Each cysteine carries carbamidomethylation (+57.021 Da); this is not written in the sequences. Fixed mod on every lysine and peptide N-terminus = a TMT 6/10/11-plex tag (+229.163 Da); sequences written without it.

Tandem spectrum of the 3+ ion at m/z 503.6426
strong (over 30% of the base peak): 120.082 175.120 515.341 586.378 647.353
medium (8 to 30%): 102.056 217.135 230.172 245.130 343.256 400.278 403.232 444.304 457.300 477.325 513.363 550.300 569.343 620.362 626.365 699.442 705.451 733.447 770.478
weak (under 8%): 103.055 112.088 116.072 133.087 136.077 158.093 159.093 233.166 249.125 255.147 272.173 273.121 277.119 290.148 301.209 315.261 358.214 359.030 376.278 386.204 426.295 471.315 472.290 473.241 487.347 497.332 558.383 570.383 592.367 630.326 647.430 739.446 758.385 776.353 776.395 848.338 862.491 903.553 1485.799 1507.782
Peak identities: {"y1": 175.12, "whole tag": 230.17, "b3": 513.36, "y5": 569.34, "b2": 400.28, "y6": 626.37, "b5": 770.48, "b4": 699.44, "Imm-W": 159.09, "y4": 472.29, "y2-NH3": 255.15, "y1-NH3": 158.09, "y7": 739.45, "b1": 301.21, "Imm-R-NH3": 112.09, "y2": 272.17}
Top hit: AVLWALGPSLPR (confident)
PTMs: only the fixed ones | Chemical formula: C69[13C]4H118N17[15N]O16 | Monoisotopic mass: 1507.9078 Da | Bond coverage: 10 of 11 | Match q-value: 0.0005 | Observed mass: 1507.906 Da

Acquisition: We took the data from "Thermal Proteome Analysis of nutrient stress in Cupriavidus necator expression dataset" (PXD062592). The biological material was derived from Cupriavidus necator H16. Sample details: strain: H16; material: cells. Proteolysis: trypsin. MS used: Q Exactive. Multiply charged fragments may be listed at their singly charged m/z, since the data were charge-deconvoluted.